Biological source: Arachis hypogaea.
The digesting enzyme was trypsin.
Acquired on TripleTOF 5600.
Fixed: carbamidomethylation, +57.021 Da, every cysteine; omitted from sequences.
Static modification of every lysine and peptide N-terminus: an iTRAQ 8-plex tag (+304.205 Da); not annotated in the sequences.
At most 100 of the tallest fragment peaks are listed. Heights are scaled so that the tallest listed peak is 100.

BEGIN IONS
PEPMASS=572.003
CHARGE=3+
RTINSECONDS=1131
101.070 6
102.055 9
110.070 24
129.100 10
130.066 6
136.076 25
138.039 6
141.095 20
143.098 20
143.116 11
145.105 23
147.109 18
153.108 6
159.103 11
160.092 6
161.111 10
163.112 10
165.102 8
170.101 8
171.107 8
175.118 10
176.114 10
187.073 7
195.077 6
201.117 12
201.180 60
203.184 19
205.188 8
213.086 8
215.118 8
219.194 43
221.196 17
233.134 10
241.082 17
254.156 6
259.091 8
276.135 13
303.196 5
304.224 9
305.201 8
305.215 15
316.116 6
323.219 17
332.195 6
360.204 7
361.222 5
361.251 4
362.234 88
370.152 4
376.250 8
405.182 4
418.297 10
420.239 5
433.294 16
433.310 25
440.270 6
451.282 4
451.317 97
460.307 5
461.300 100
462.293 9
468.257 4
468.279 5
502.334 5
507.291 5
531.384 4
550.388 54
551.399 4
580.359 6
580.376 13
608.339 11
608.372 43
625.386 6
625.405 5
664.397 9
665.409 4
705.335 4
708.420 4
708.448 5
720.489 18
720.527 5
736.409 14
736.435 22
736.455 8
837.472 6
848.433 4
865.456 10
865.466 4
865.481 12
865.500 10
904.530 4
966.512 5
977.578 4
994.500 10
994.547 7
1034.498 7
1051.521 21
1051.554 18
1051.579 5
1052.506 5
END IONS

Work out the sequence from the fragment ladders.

Precursor neutral mass is 1712.987 Da (m/z 572.003, charge state 3+).

Start at 19.018 (water plus a proton) and follow the y series from the C-terminus:
y1 451.317: +432.299 = K(+304.21)
y2 550.388: +99.071 = V
y4 720.489: +170.101 = perhaps A + V, or G + L/I (order unknown)
From the end of the y ladder to the whole peptide (MH+): 993.51 = a gap, left open

Take a proton (1.007) as the start and read the b series from the N-terminus:
b1 362.234: +361.227 = G with the terminal +304.21
b2 461.300: +99.066 = V
b3 608.372: +147.072 = F
b4 736.435: +128.063 = Q
b5 865.466: +129.031 = E
b6 994.500: +129.034 = E
b7 1051.521: +57.021 = G
End of the b ladder to MH+ - H2O: 644.46 = a gap, left open

Given the precursor mass, the b ion at 1051.521 and the y ion at 550.388 break bonds that are 113.09 apart: L/I

Assigned peptide GVFQEEGIVK, theoretical mass 1712.992 Da. These steps cannot tell L from I.

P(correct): 99%
Marked peaks: 451.317 [y(1)] | 550.388 [y(2)] | 720.489 [y(4)] | 362.234 [b(1)] | 461.300 [b(2)] | 608.372 [b(3)] | 736.435 [b(4)] | 865.466 [b(5)] | 994.500 [b(6)] | 1051.521 [b(7)] | 848.433 [b(5)-NH3] | 1034.498 [b(7)-NH3] | 433.310 [a(2)] | 580.376 [a(3)] | 837.472 [a(5)] | 966.512 [a(6)] | 101.070 [imm(Q)] | 102.055 [imm(E)]